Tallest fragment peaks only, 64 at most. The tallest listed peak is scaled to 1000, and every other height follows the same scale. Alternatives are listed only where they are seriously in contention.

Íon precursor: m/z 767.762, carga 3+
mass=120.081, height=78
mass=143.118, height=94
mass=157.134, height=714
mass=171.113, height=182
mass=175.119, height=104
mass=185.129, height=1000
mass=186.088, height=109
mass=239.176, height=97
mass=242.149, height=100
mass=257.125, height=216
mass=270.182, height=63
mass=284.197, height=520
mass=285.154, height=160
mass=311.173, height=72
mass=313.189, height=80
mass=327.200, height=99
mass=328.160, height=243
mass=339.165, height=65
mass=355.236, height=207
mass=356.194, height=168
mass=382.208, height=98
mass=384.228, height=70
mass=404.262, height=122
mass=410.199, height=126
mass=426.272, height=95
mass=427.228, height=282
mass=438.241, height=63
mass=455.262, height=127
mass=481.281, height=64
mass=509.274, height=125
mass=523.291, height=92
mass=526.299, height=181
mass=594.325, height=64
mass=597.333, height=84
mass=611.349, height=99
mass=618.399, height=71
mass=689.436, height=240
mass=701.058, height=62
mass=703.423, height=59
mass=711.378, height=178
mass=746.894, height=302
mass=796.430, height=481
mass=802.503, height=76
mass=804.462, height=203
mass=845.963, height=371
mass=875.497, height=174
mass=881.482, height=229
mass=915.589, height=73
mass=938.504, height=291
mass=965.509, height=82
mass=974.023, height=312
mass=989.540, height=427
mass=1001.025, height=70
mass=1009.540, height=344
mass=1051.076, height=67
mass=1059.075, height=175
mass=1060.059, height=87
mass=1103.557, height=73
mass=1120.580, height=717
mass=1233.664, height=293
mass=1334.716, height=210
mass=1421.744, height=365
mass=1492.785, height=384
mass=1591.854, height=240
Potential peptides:
1) ALVAANAVVASTIMNADATITKR - 99%
Modified residues: none; Elemental formula: C98H173N29O32S; Calculated monoisotopic mass: 2300.2522 Da; Share of listed intensity explained: 84%; Cleavages seen: 19 of 22; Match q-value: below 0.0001; Protein match: Cytochrome c domain-containing protein (Celly_0453, F0R9G6); Location: 1062-1084; Taxon: Cellulophaga lytica; Neutral mass: 2300.264 Da
Assignments:
175.119,y1
404.262,y3
618.399,y5
689.436,y6
804.462,y7
875.497,y8
989.540,y9
1120.580,y10
1233.664,y11
1334.716,y12
1421.744,y13
711.378,y13^2+
1492.785,y14
746.894,y14^2+
1591.854,y15
796.430,y15^2+
845.963,y16^2+
881.482,y17^2+
938.504,y18^2+
974.023,y19^2+
1009.540,y20^2+
1059.075,y21^2+
185.129,b2
284.197,b3
355.236,b4
426.272,b5
611.349,b7
1103.557,y10-17
965.509,y19-17^2+
1001.025,y20-17^2+
523.291,b6-17
594.325,b7-17
157.134,a2
143.118,VA-28 internal
171.113,VA internal
186.088,AN internal
242.149,VAA internal
257.125,AAN internal
270.182,AVV internal
285.154,NAV internal
328.160,AANA internal
356.194,VAAN internal
384.228,NAVV internal

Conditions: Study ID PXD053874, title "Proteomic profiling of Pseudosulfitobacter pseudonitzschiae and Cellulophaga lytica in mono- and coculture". Species listed for the study: Cellulophaga lytica and Pseudosulfitobacter pseudonitzschiae. The sample: material: cells from agar colonies; medium: RMAR agar (1.2% agar). Proteins were subjected to digestion with trypsin. The instrument in this experiment was Orbitrap Exploris 480; ions were fragmented by HCD.